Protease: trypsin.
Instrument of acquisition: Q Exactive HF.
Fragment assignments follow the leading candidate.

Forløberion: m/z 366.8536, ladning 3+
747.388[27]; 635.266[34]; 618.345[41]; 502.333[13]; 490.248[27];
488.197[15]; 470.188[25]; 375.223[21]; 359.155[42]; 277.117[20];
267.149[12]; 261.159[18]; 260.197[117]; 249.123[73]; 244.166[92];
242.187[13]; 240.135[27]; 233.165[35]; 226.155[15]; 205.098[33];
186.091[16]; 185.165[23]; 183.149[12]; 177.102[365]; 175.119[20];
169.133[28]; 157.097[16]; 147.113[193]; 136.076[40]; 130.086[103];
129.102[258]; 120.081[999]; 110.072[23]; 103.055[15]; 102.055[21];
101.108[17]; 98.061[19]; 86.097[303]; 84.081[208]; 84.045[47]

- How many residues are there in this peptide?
  Peptide length = 9 residues.

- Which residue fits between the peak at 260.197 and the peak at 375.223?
  The spacing of 115.026 matches aspartate (D), whose residue mass is 115.027.

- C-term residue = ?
  The residue is lysine (K).

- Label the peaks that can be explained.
  84.045: immonium E-H2O | 84.081: immonium K-NH3 | 86.097: immonium L/I | 101.108: immonium K | 102.055: immonium E | 120.081: immonium F | 129.102: y1-H2O | 130.086: y1-NH3 | 147.113: y1 | 177.102: a2 | 205.098: b2 | 242.187: y2-H2O | 249.123: internal FE-CO | 260.197: y2 | 277.117: internal FE | 359.155: internal KDD | 375.223: y3 | 488.197: internal EKDD | 490.248: y4 | 618.345: y5 | 747.388: y6

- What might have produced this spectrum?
  GFFEKDDIK (confidence 99%)